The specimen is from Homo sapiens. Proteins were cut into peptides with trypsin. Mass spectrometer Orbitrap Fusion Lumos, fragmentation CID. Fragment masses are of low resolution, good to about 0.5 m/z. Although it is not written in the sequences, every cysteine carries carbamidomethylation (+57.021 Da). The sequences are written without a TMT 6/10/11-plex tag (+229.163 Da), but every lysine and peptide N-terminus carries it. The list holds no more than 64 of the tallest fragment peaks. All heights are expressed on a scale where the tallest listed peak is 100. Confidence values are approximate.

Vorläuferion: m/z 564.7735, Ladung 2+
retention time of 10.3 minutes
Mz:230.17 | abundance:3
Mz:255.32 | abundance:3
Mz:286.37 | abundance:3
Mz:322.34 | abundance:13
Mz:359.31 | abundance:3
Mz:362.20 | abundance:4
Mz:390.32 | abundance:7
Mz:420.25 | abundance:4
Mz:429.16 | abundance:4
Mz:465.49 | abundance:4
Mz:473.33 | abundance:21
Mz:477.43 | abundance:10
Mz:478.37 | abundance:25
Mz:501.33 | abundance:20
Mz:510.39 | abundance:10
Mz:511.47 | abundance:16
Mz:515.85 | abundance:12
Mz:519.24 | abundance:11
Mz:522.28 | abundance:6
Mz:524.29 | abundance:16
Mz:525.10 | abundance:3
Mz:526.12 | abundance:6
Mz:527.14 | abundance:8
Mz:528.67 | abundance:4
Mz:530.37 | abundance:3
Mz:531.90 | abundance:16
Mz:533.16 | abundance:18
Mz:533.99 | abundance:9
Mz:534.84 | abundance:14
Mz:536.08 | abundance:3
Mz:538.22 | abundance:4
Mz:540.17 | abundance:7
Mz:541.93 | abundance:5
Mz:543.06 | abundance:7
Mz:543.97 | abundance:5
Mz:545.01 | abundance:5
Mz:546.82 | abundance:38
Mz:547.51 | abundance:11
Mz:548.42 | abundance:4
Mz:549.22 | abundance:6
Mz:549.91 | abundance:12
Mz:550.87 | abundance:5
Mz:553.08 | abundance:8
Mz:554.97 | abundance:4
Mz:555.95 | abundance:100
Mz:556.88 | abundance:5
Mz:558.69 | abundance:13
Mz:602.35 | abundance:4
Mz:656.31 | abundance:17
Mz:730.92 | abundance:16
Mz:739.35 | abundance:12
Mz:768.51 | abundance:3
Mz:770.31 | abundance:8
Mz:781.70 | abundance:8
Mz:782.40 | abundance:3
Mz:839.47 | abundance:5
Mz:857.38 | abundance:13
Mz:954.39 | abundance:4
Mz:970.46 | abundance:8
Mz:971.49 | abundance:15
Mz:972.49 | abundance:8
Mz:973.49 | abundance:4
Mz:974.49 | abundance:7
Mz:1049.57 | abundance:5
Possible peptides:
- CHENSPR	0.99
PTMs: only the fixed ones
Formula: C42[13C]4H74N15[15N]O15S
Precursor mass error: -1.8 ppm
Explained intensity: 31%
Observed mass: 1127.532 Da
Residues the ladder does not order: none
Marked peaks:
p-H2O 2+: 555.95
y4: 473.33
b3: 656.31
b5: 857.38
y6: 739.35
b2: 527.14
b4: 770.31
b1: 390.32
b5-H2O: 839.47
b6: 954.39
a1: 362.20
y5: 602.35
y3: 359.31